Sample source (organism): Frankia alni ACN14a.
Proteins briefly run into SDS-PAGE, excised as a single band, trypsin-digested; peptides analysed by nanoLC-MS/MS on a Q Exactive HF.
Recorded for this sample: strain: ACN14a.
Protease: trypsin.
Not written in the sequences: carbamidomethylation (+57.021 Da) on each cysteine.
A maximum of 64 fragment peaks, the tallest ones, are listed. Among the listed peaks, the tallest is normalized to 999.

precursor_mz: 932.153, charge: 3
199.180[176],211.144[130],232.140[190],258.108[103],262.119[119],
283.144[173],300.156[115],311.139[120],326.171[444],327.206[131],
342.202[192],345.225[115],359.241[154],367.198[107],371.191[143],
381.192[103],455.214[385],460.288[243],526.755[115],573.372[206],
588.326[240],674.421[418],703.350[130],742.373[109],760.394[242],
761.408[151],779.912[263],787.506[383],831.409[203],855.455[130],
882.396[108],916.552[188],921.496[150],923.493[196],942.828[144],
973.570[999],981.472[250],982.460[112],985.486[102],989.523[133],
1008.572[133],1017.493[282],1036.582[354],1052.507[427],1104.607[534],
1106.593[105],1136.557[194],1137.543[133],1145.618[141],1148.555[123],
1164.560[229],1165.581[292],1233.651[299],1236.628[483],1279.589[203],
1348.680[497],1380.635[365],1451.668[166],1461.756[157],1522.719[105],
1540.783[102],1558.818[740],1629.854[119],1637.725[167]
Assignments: 359.24 y3; 460.29 y4; 573.37 y5; 674.42 y6; 787.51 y7; 916.55 y8; 973.57 y9; 1104.61 y10; 1233.65 y11; 1348.68 y12; 1461.76 y13; 1558.82 y14; 779.91 y14 2+; 1629.85 y15; 311.14 b2; 882.40 b7; 981.47 b8; 1052.51 b9; 526.76 b9 2+; 1165.58 b10; 1236.63 b11; 1148.56 b10-NH3; 283.14 a2; 211.14 int PL; 300.16 int EVA; 326.17 int PLD; 455.21 int PLDE
What it could be: {"YFANKEEVALAPLDEMGELTLTALR": 0.99}
Modifications: none
Calculated mass: 2793.4259 Da
Cleavages seen: 17 of 24
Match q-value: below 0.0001
Source protein: TetR-family transcriptional regulator (FRAAL2492, Q0RMV5)
Position in protein: 60-84
Taxon: Frankia alni
Stretches of unproven order: Y1-F2, A3-E7, A23-R25
Further peaks fit a co-eluting peptide: ILDAATDFWQDGWIGR/2 at m/z 932.45, with 232.14 y2; 342.20 b3; 345.23 y3; 588.33 y5; 703.35 y6; 831.41 y7; 1017.49 y8; 1164.56 y9; 1279.59 y10; 1380.64 y11; 1451.67 y12; 1522.72 y13